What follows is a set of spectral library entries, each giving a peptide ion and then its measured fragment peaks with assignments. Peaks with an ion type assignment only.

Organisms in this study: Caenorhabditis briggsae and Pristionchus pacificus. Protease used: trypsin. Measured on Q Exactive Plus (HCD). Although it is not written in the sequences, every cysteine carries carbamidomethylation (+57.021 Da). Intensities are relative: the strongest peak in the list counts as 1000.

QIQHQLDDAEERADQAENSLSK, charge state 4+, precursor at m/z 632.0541
1009.966 / 43 "y18^2+"
1001.457 / 46 "y18-NH3^2+"
961.440 / 110 "b8-NH3"
945.939 / 167 "y17^2+"
916.422 / 51 "b16-NH3^2+"
880.895 / 177 "b15-NH3^2+"
880.398 / 57 "b15-H2O^2+"
876.440 / 42 "y8"
846.410 / 55 "b7-NH3"
831.883 / 293 "y15^2+"
825.382 / 57 "b14^2+"
823.370 / 50 "y15-NH3^2+"
816.871 / 97 "b14-NH3^2+"
816.379 / 32 "b14-H2O^2+"
799.715 / 36 "y21^3+"
774.368 / 204 "y14^2+"
748.385 / 110 "y7"
738.851 / 314 "y13^2+"
731.386 / 92 "b6-NH3"
730.338 / 63 "y13-NH3^2+"
729.844 / 51 "y13-H2O^2+"
719.334 / 85 "y19^3+"
677.348 / 151 "y6"
674.330 / 203 "y12^2+"
666.316 / 34 "y12-NH3^2+ isotope"
665.817 / 30 "y12-NH3^2+"
627.801 / 1000 "parent-NH3^4+"
627.551 / 773 "parent-H2O^4+"
618.300 / 205 "b5-NH3"
617.317 / 37 "b5-H2O"
609.808 / 62 "y11^2+"
548.306 / 139 "y5"
507.268 / 64 "b4"
490.243 / 94 "b4-NH3"
489.259 / 85 "b4-H2O"
480.730 / 84 "b8-H2O^2+"
434.262 / 51 "y4"
423.713 / 62 "b7-NH3^2+"
423.218 / 139 "b7-H2O^2+"
365.703 / 64 "b6-H2O^2+"
353.182 / 54 "b3-NH3"
352.199 / 90 "b3-H2O"
318.166 / 31 "b5^2+"
309.162 / 199 "b5-H2O^2+"
266.126 / 37 "QH internal"
245.131 / 33 "b4-H2O^2+"
242.150 / 64 "b2"
234.145 / 159 "y2"
231.061 / 42 "DD internal"
225.123 / 102 "b2-NH3"
216.134 / 40 "y2-H2O"
214.155 / 160 "a2"
201.124 / 55 "SL internal"
Probability: 99%

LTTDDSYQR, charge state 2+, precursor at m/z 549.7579
985.423 / 251 "y8"
884.375 / 875 "y7"
783.328 / 272 "y6"
668.300 / 249 "y5"
553.273 / 181 "y4"
541.247 / 109 "parent-NH3^2+"
466.242 / 35 "y3"
442.692 / 83 "y7^2+"
433.685 / 102 "y7-H2O^2+"
303.178 / 19 "y2"
298.176 / 81 "b3-H2O"
286.151 / 18 "y2-NH3"
217.082 / 71 "TD internal"
215.139 / 457 "b2"
203.103 / 65 "TT internal"
199.071 / 19 "TD-H2O internal"
197.129 / 117 "b2-H2O"
189.087 / 35 "TD-CO internal"
187.144 / 624 "a2"
185.092 / 28 "TT-H2O internal"
175.120 / 146 "y1"
175.107 / 31 "TT-CO internal"
136.076 / 182 "Imm-Y"
101.071 / 22 "Imm-Q"
86.097 / 1000 "Imm-L/I"
84.045 / 23 "Imm-Q-NH3"
Probability: 99%

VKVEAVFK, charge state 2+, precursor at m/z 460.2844
820.497 / 53 "y7"
692.398 / 409 "y6"
674.393 / 10 "y6-H2O"
626.391 / 18 "b6"
593.329 / 80 "y5"
527.323 / 15 "b5"
464.288 / 37 "y4"
428.251 / 38 "KVEA internal"
410.750 / 207 "y7^2+"
402.239 / 69 "y7-NH3^2+"
393.251 / 14 "y3"
375.238 / 13 "y3-H2O"
327.239 / 33 "b3"
300.155 / 46 "VEA internal"
294.182 / 105 "y2"
276.171 / 13 "y2-H2O"
228.171 / 118 "b2"
211.145 / 22 "b2-NH3"
147.113 / 110 "y1"
130.086 / 37 "y1-NH3"
129.102 / 1000 "y1-H2O"
120.081 / 54 "Imm-F"
102.055 / 20 "Imm-E"
84.081 / 118 "Imm-K-NH3"
84.045 / 28 "Imm-E-H2O"
72.082 / 273 "Imm-V"
Probability: 99%

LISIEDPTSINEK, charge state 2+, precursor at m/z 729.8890
1232.600 / 612 "y11"
1214.584 / 42 "y11-H2O"
1145.568 / 93 "y10"
1032.486 / 356 "y9"
1014.466 / 43 "y9-H2O"
903.442 / 304 "y8"
788.415 / 471 "y7"
771.392 / 48 "y7-NH3"
720.881 / 32 "parent-H2O^2+"
671.357 / 28 "b6"
590.315 / 58 "y5"
452.222 / 26 "y8^2+"
445.194 / 58 "SIED internal"
443.251 / 28 "ISIE internal"
409.282 / 66 "b4-H2O"
394.711 / 27 "y7^2+"
390.197 / 132 "y3"
358.161 / 29 "IED internal"
330.165 / 62 "SIE internal"
314.207 / 209 "b3"
312.155 / 18 "SIE-H2O internal"
296.197 / 219 "b3-H2O"
243.134 / 31 "IE internal"
228.136 / 22 "IN internal"
227.175 / 405 "b2"
201.123 / 240 "IS internal"
199.181 / 1000 "a2"
199.109 / 28 "PT internal"
173.129 / 284 "IS-CO internal"
171.113 / 27 "PT-CO internal"
147.113 / 84 "y1"
130.086 / 50 "y1-NH3"
129.102 / 103 "y1-H2O"
Probability: 99%

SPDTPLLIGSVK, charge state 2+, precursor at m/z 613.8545
1042.618 / 244 "y10"
1024.599 / 31 "y10-H2O"
927.589 / 181 "y9"
837.476 / 24 "b8"
826.540 / 1000 "y8"
808.531 / 23 "y8-H2O"
729.488 / 48 "y7"
724.384 / 22 "b7"
616.405 / 116 "y6"
604.849 / 196 "parent-H2O^2+"
581.369 / 21 "PLLIGS internal"
570.338 / 253 "y11^2+"
561.332 / 87 "y11-H2O^2+"
512.802 / 52 "y10-H2O^2+"
503.319 / 101 "y5"
464.299 / 35 "y9^2+"
455.295 / 55 "y9-H2O^2+"
413.774 / 159 "y8^2+"
401.167 / 410 "b4"
390.235 / 198 "y4"
383.156 / 158 "b4-H2O"
373.172 / 126 "a4"
333.213 / 24 "y3"
324.229 / 23 "PLL internal"
314.135 / 146 "PDT internal"
300.119 / 343 "b3"
282.109 / 117 "b3-H2O"
246.181 / 43 "y2"
227.176 / 45 "LL internal"
217.082 / 83 "DT internal"
213.087 / 183 "PD internal"
211.145 / 30 "PL internal"
199.181 / 60 "LL-CO internal"
189.087 / 51 "DT-CO internal"
185.092 / 378 "b2"
183.150 / 30 "PL-CO internal"
157.097 / 408 "a2"
147.113 / 148 "y1"
130.087 / 46 "y1-NH3"
129.103 / 110 "y1-H2O"
86.097 / 371 "Imm-L/I"
Probability: 99%

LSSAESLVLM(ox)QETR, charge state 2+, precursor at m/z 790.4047
1379.688 / 93 "y12"
1292.652 / 145 "y11"
1221.621 / 370 "y10"
1092.571 / 699 "y9"
1028.578 / 126 "y9-CH4SO"
1005.545 / 418 "y8"
941.539 / 85 "y8-CH4SO"
900.500 / 54 "b9"
892.456 / 761 "y7"
828.460 / 179 "y7-CH4SO"
793.389 / 1000 "y6"
787.412 / 64 "b8"
781.393 / 82 "parent-H2O^2+"
769.410 / 90 "b8-H2O"
729.386 / 249 "y6-CH4SO"
688.351 / 139 "b7"
680.300 / 447 "y5"
670.342 / 123 "b7-H2O"
616.304 / 80 "y5-CH4SO"
575.267 / 101 "b6"
557.256 / 167 "b6-H2O"
533.269 / 293 "y4"
488.238 / 155 "b5"
470.223 / 169 "b5-H2O"
460.239 / 61 "a5"
405.212 / 182 "y3"
401.203 / 68 "AESL internal"
375.151 / 176 "SSAE internal"
359.194 / 63 "b4"
341.182 / 169 "b4-H2O"
331.198 / 50 "a4"
330.167 / 42 "ESL internal"
312.155 / 35 "ESL-H2O internal"
300.191 / 42 "SLV internal"
288.154 / 74 "b3"
288.119 / 119 "SAE internal"
276.167 / 183 "y2"
270.145 / 300 "b3-H2O"
201.123 / 208 "b2"
201.087 / 78 "AE internal"
183.113 / 62 "b2-H2O"
175.119 / 135 "y1"
173.129 / 161 "a2"
159.077 / 93 "SA internal"
131.082 / 41 "SA-CO internal"
Probability: 99%